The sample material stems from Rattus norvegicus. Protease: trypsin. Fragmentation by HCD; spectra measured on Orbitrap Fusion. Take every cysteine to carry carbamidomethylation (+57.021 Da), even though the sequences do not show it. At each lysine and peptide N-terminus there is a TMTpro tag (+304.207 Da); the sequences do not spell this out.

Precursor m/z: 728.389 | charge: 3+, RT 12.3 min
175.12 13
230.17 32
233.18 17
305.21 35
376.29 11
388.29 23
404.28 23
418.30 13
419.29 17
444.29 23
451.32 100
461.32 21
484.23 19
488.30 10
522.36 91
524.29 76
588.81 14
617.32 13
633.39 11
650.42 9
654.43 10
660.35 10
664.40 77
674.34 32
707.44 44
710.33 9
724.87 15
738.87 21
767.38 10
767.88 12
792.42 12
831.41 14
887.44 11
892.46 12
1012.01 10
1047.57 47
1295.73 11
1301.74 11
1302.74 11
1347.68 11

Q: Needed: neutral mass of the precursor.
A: 2182.145 Da, obtained as 3 × (m/z − 1.00728).

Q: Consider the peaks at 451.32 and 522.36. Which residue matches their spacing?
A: Here the gap is 71.04, a match for alanine (A) with its residue mass of 71.04.

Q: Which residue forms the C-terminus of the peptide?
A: It is lysine (K).

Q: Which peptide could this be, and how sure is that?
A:
- RPLSSSDEGNEGQAK 99%

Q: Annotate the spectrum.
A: tag ion 305.21, y1 451.32, b1 461.32, y2 522.36, b7^2 524.29, b8^2 588.81, b9^2 617.32, y3-17 633.39, y3 650.42, b3-17 654.43, b10^2 674.34, y4 707.44, b11^2 738.87, b12^2 767.38, b12^2 M+1 767.88, b13^2 831.41, b7 1047.57, b10 1347.68

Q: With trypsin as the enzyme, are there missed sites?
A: The peptide contains none.

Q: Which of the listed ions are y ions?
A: y1, y2, y3 and y4.

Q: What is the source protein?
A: Phosphatase and actin regulator 4 (Phactr4, A0A8I6AQY6), residues 196 to 210; number of other genes with the same peptide: 1.

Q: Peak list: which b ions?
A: b1, b7, b8, b9, b10, b11, b12 and b13.